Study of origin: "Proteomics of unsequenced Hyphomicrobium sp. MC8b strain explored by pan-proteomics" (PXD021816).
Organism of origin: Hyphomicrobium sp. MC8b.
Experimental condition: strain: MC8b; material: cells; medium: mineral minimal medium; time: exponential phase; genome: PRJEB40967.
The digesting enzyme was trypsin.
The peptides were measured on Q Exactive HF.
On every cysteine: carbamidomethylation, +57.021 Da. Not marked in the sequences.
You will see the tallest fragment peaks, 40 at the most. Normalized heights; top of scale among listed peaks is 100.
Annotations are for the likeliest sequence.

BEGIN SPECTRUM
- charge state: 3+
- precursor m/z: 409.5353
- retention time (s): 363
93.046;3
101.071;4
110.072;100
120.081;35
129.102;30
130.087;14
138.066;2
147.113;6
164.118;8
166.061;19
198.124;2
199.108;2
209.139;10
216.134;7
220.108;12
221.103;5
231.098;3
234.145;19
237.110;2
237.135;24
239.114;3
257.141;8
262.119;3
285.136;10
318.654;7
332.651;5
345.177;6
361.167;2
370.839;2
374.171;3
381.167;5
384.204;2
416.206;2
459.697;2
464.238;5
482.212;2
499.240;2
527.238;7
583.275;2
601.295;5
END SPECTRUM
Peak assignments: 147.11: y1 +K, 234.15: y2 +S, 464.24: y4 +TE, 601.30: y5 +H, 237.14: b2 +VH, 384.20: b3 +F, 129.10: y1-H2O, 130.09: y1-NH3, 216.13: y2-H2O, 345.18: y3-H2O, 209.14: a2, 221.10: int HT-H2O, 231.10: int TE, 239.11: int HT, 257.14: int HF-CO, 262.12: int FN, 285.14: int HF, 527.24: int HFNQ, 101.07: Imm-Q, 110.07: Imm-H, 120.08: Imm-F
What it could be:
1. VHFNQHTESK	confident
PTMs: none
Elemental formula: C53H79N17O17
Theoretical neutral mass: 1225.5840 Da
Precursor error: +0.1 ppm
Bond coverage: 6 of 9
Precursor neutral mass: 1225.584 Da